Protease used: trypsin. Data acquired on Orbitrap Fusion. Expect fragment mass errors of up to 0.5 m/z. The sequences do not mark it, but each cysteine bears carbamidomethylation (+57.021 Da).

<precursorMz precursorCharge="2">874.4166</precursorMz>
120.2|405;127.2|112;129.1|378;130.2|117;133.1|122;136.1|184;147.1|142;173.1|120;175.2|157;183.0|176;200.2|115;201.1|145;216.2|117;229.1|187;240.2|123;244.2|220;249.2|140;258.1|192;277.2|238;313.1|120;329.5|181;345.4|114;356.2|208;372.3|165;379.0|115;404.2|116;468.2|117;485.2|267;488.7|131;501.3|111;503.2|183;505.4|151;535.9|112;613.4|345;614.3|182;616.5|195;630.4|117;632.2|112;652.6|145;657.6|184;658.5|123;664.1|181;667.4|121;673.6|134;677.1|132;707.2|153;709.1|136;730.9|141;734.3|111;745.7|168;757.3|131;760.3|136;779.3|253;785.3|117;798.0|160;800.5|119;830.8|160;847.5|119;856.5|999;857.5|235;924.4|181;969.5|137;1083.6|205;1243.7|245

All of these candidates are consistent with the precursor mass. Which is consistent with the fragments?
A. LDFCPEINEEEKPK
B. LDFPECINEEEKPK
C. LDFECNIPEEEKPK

The answer is C, LDFECNIPEEEKPK. Matched b and y ions per candidate: 8 for A, 7 for B and 14 for C.

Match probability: 99%
Annotation:
120.2  Imm-F
129.1  y1-18
147.1  y1
201.1  a2
229.1  b2
244.2  y2
372.3  y3
501.3  y4
505.4  b4
613.4  y5-17 or y10-18(2+)
630.4  y5
779.3  b6
856.5  y7
857.5  y7 13C
969.5  y8
1083.6  y9
1243.7  y10